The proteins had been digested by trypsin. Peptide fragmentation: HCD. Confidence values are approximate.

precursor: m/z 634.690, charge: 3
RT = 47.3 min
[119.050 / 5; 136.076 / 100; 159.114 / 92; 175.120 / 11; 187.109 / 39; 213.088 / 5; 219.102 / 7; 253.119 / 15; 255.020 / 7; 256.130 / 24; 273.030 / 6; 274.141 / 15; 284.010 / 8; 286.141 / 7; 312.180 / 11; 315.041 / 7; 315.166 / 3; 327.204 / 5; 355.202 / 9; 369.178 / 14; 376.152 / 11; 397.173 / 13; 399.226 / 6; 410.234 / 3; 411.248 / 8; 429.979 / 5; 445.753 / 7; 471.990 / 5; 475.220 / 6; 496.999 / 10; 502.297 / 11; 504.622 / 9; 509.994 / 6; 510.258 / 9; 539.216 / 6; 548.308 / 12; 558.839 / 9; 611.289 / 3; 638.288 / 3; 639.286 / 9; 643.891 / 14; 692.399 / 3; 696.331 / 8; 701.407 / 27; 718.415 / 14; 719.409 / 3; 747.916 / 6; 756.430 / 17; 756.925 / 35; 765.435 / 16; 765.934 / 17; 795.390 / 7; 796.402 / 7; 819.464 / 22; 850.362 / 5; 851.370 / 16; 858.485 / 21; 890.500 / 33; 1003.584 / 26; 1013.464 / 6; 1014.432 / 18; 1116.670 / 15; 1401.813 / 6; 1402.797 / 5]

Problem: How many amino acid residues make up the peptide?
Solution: 18 residues.

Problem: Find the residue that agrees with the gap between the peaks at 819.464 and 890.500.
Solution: The separation is 71.036, consistent with alanine (A) at residue mass 71.037.

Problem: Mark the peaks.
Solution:
175.120: y1
312.180: y2
411.248: y3
548.308: y4
718.415: y6
819.464: y7
410.234: y7++
890.500: y8
445.753: y8++
1003.584: y9
502.297: y9++
1116.670: y10
558.839: y10++
643.891: y12++
1401.813: y13
701.407: y13++
765.435: y14++
858.485: y16++
187.109: b2
274.141: b3
692.399: y13-H2O++
756.430: y14-H2O++
756.925: y14-NH3++
256.130: b3-H2O
355.202: b4-H2O
159.114: a2
286.141: internal DGI
315.166: internal SVQ
399.226: internal DGIL
765.934: y14++ iso1

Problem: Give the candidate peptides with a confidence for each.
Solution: SVSVQDGILLATGLHVHR
Est. probability: 0.90
Close rivals: none

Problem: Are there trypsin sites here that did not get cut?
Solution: No missed sites.

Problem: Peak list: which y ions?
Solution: y1, y2, y3, y4, y6, y7, y8, y9, y10, y12, y13, y14 and y16.